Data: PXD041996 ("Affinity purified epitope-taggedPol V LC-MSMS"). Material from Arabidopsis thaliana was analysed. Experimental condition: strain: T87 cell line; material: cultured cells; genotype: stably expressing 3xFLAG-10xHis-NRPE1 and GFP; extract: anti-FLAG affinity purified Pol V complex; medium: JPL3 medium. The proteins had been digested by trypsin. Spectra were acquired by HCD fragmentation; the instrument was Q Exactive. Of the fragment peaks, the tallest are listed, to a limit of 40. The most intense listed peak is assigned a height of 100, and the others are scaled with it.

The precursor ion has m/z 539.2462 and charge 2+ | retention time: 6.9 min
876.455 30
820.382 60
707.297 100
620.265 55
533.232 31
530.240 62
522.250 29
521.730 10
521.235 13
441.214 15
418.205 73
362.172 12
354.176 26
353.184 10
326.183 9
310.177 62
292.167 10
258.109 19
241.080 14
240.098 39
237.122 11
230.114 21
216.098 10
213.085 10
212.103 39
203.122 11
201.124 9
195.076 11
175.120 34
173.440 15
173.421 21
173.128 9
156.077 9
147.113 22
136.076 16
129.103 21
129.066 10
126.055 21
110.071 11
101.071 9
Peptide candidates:
1. QELSSDGGER (0.99)
Mods: none | Molecular formula: C41H68N14O20 | Monoisotopic mass: 1076.4734 Da | Mass error: +4.1 ppm | Intensity explained: 54% | Bonds covered: 6 of 9 | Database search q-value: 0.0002
Ions assigned: a1 at 101.07, LS-28 internal at 173.13, y1 at 175.12, LS internal at 201.12, a2 at 230.11, b2-18 at 240.10, b2-17 at 241.08, b2 at 258.11, b3-18 at 353.18, y4 at 418.21, p-18^2 at 530.24, y5 at 533.23, y6 at 620.27, y7 at 707.30, y8 at 820.38